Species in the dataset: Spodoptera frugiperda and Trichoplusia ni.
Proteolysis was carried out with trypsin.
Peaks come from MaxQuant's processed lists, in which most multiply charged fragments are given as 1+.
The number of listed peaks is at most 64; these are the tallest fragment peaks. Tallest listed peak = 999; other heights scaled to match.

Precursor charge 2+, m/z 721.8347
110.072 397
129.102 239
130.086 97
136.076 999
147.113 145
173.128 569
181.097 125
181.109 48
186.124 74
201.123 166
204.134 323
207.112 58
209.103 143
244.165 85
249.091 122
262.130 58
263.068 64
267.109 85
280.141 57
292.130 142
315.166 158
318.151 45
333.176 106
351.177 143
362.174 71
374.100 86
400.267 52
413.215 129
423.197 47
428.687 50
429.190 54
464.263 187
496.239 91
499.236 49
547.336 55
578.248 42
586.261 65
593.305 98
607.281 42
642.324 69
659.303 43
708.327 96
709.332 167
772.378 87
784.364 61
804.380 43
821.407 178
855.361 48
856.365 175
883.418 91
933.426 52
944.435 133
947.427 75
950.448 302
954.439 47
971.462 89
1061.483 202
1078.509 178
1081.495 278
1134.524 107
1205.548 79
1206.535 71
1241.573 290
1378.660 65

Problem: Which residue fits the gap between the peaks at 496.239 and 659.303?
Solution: Observed difference: 163.064. Matching residue: tyrosine (Y). Residue mass: 163.063.

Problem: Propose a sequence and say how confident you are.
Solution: M(ox)TIHGDLYYEGK, probability 99%

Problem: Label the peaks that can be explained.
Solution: 110.072 is imm. H | 129.102 is y1-H2O+ | 130.086 is y1-NH3+ | 136.076 is imm. Y | 147.113 is y1+ | 186.124 is y2-H2O+ | 204.134 is y2+ | 249.091 is b2+ | 315.166 is y3-H2O+ | 333.176 is y3+ | 362.174 is b3+ | 423.197 is int. IHGD | 496.239 is y4+ | 499.236 is b4+ | 607.281 is b6-CH4SO+ | 659.303 is y5+ | 784.364 is b7+ | 944.435 is y8+ | 947.427 is b8+ | 1081.495 is y9+

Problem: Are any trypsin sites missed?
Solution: Zero missed sites.

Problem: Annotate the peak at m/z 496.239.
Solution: Ion: y4+. m/z: 496.239. Corresponds to the last 4 residues (YEGK), charge 1+.